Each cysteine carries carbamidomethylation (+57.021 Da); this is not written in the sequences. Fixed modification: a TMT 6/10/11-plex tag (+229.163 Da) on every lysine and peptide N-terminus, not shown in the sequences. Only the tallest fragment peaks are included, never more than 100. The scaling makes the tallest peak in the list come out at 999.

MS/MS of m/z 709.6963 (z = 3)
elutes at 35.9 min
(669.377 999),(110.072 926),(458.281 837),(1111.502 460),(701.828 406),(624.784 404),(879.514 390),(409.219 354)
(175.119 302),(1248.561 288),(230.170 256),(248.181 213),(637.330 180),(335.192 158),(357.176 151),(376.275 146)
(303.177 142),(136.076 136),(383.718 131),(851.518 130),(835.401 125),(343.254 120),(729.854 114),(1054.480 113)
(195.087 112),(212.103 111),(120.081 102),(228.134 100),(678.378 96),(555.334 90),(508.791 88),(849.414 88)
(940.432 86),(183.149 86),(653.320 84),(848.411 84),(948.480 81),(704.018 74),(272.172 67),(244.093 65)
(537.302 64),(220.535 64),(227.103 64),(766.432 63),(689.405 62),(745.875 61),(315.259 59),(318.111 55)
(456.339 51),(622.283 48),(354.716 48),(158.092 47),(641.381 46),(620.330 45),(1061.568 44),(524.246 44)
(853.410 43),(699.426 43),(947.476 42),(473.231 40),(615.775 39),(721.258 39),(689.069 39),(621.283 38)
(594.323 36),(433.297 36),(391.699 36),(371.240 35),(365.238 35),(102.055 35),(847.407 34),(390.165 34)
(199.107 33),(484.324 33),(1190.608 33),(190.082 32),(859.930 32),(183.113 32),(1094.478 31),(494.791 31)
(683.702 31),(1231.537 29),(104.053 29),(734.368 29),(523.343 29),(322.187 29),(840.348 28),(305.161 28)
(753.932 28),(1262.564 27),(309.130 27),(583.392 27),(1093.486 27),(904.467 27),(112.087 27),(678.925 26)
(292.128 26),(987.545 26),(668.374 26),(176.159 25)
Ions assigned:
175.119 → y1 +R
322.187 → y2 +F
409.219 → y3 +S
524.246 → y4 +D
637.330 → y5 +L
853.410 → y7 +TD
940.432 → y8 +S
1054.480 → y9 +N
1111.502 → y10 +G
1248.561 → y11 +H
624.784 → y11(2+)
729.854 → y13(2+) +PL
835.401 → y15(2+) +PN
343.254 → b1 +I
458.281 → b2 +D
555.334 → b3 +P
669.377 → b4 +N
766.432 → b5 +P
879.514 → b6 +L
508.791 → b7(2+) +H
537.302 → b8(2+) +G
594.323 → b9(2+) +N
745.875 → b12(2+) +STD
859.930 → b14(2+) +LD
158.092 → y1-17
305.161 → y2-17
1093.486 → y10-18
1094.478 → y10-17
1231.537 → y11-17
615.775 → y11-18(2+)
315.259 → a1
641.381 → a4
851.518 → a6
704.018 → precursor-17(3+)
195.087 → internal-HG
212.103 → internal-PN
309.130 → internal-HGN
110.072 → H immonium
112.087 → R-17 immonium
120.081 → F immonium
230.170 → whole tag
Assignment: IDPNPLHGNSTDLDSFR (0.99)
Calculated monoisotopic mass: 2126.0595 Da
Share of listed intensity explained: 66%
Cleavages seen: 15 of 16
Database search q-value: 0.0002
Taxon: Oceanidesulfovibrio marinus
Measured neutral mass: 2126.067 Da
Order not fixed by the main ion series: T11-D12

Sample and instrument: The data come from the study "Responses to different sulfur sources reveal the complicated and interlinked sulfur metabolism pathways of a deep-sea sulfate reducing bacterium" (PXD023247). Sample organism: Oceanidesulfovibrio marinus. Recorded for this sample: run type: fraction series; strain: CS1; material: cells. Digestion protease: trypsin. These are HCD spectra acquired on Q Exactive Plus.